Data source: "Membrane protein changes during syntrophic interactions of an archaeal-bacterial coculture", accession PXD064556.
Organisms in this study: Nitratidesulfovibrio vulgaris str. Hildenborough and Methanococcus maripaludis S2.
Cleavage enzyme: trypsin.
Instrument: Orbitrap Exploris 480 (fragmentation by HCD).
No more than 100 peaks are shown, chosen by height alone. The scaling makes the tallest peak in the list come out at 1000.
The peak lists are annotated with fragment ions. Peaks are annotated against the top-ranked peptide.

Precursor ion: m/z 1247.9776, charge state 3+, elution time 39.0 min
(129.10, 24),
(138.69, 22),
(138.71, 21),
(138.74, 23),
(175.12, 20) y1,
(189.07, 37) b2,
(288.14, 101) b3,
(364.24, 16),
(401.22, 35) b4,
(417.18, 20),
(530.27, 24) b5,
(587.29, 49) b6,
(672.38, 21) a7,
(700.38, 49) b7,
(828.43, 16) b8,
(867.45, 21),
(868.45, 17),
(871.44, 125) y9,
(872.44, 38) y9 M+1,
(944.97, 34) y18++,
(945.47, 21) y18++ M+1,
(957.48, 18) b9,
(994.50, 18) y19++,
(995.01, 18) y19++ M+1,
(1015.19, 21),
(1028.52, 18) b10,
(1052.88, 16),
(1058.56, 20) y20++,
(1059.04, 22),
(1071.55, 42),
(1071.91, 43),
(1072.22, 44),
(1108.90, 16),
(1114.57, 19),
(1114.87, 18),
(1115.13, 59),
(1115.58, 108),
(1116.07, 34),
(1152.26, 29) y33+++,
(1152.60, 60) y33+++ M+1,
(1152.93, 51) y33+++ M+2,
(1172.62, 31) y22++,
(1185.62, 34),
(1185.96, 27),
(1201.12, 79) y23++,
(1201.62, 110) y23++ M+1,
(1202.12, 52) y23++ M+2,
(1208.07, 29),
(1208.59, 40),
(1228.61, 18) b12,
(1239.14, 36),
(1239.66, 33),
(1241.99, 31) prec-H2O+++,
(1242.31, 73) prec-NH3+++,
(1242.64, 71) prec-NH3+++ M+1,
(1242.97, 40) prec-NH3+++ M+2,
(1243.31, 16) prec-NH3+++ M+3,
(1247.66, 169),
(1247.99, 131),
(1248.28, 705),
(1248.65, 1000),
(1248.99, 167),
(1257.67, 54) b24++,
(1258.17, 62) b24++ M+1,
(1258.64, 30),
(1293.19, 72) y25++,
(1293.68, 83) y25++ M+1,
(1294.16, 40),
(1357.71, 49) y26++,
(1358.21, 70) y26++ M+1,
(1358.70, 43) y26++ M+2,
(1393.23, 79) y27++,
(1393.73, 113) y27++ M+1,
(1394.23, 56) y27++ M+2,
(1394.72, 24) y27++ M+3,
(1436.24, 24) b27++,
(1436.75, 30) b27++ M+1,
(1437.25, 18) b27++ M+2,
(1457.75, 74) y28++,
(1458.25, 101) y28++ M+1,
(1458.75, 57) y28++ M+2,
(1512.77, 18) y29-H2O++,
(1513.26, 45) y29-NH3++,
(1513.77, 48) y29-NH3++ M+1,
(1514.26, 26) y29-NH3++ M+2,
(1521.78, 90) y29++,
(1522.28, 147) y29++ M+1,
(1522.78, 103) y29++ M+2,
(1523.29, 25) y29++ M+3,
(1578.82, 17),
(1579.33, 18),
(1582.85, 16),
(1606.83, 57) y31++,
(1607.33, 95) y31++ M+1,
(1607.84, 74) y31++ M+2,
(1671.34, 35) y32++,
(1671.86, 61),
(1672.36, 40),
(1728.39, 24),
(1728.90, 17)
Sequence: GMVIEGIQEAEALGDIKVFQAGTRLEDGHTVSTGGR (99%)
Share of listed intensity explained: 49%
Bond coverage: 19 of 35
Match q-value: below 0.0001
Neutral mass: 3740.911 Da